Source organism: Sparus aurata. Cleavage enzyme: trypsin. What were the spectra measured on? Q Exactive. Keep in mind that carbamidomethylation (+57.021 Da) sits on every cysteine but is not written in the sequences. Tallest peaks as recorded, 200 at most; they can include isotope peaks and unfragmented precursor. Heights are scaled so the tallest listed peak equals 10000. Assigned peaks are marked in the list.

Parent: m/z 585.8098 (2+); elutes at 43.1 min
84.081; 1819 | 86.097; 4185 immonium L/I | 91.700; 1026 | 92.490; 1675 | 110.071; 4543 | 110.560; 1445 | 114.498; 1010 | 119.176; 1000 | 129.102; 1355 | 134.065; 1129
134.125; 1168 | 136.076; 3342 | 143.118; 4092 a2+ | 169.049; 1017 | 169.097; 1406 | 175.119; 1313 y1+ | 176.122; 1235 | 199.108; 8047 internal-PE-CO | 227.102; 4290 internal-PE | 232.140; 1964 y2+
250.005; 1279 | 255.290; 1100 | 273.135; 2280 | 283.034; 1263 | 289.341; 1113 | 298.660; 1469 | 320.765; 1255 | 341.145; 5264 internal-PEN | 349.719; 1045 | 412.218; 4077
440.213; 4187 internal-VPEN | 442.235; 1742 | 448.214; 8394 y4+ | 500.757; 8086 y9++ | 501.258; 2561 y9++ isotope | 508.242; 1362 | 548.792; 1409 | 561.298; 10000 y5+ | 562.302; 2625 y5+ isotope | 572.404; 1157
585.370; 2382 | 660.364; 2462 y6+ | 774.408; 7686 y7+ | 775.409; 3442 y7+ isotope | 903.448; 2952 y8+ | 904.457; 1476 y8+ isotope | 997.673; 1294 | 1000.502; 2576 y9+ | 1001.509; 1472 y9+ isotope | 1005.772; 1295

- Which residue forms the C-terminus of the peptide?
  Residue: arginine (R).

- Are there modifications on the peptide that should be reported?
  No.

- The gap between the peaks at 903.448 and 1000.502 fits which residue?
  Here the gap is 97.054, a match for proline (P) with its residue mass of 97.053.

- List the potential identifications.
  AVPENVISEGR (secure, 99%)

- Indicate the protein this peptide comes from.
  Sulfurtransferase (LOC115586021, A0A671WCE7), residues 278 to 288.